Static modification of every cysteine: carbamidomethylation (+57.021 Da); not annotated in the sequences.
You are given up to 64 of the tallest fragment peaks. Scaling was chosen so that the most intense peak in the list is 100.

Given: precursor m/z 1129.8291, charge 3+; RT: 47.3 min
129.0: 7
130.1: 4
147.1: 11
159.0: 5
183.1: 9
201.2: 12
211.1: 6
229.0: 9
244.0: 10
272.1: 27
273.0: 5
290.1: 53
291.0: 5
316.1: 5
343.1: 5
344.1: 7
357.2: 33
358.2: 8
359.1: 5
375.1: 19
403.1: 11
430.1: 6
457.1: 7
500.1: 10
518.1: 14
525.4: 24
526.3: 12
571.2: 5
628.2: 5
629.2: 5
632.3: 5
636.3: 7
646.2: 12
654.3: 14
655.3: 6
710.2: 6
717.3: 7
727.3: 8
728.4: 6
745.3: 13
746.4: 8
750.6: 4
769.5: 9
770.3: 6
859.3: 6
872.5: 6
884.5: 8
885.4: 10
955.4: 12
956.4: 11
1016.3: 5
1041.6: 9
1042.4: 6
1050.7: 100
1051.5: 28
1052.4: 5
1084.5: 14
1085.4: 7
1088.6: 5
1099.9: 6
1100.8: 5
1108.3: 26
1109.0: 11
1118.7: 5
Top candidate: SSDIDQVNNAEDPSRDTSGWEEADDEPAPIK [very high, 99%]
Modifications: none
Calculated monoisotopic mass: 3386.4658 Da
Mass error: -0.1 ppm
Intensity explained: 69%
Bonds covered: 17 of 30
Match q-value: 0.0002
Species: Saccharomyces cerevisiae
Labelled peaks: 129.0 = y1-H2O | 147.1 = y1 | 159.0 = imm W | 272.1 = b3-H2O | 290.1 = b3 | 357.2 = y3 | 358.2 = y3 isotope | 375.1 = a4 | 403.1 = b4 | 500.1 = b5-H2O | 518.1 = b5 | 525.4 = y5 | 628.2 = b6-H2O | 629.2 = b6-NH3 | 636.3 = y6-H2O | 646.2 = b6 | 654.3 = y6 | 655.3 = y6 isotope | 717.3 = a7 | 727.3 = b7-H2O | 745.3 = b7 | 746.4 = b7 isotope | 769.5 = y7 | 770.3 = y7 isotope | 859.3 = b8 | 872.5 = b16++ | 884.5 = y8 | 955.4 = y9 | 1041.6 = y19-H2O++ | 1050.7 = y19++ | 1084.5 = y10 | 1085.4 = y10 isotope | 1108.3 = y20++

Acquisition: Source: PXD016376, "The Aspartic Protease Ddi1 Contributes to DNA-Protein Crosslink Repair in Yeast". Organism(s): Saccharomyces cerevisiae. Conditions of this sample: material: chromatin fraction. Protease used: trypsin. Instrument: Orbitrap Fusion; fragmentation: HCD. Fragment m/z values are accurate only to about 0.5.